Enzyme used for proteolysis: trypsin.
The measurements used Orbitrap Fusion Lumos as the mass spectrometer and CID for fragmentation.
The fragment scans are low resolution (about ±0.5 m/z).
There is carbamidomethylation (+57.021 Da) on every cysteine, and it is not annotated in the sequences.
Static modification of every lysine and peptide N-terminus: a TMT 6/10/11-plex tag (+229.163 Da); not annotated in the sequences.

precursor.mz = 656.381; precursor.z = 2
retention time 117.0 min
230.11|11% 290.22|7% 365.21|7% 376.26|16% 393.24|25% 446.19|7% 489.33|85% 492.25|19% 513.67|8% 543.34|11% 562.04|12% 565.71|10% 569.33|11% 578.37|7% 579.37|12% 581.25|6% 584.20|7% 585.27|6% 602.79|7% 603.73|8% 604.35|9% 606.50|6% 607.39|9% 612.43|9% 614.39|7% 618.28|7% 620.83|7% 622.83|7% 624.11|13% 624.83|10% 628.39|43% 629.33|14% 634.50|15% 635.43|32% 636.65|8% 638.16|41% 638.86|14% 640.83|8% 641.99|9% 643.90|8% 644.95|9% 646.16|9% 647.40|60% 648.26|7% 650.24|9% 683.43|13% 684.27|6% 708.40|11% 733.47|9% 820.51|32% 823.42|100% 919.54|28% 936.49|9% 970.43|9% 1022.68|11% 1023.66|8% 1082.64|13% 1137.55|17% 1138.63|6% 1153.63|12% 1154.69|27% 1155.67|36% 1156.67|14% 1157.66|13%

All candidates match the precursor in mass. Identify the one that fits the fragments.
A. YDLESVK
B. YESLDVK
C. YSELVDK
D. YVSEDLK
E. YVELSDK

D = YVSEDLK.

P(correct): 0.99
Peak assignments:
| m/z | ion |
|---|---|
| 823.42 | b5+ |
| 489.33 | y2+ |
| 647.40 | parent-H2O++ |
| 820.51 | y5+ |
| 919.54 | y6+ |
| 393.24 | b1+ |
| 492.25 | b2+ |
| 376.26 | y1+ |
| 579.37 | b3+ |
| 708.40 | b4+ |
| 936.49 | b6+ |
| 604.35 | y3+ |
| 733.47 | y4+ |
| 365.21 | a1+ |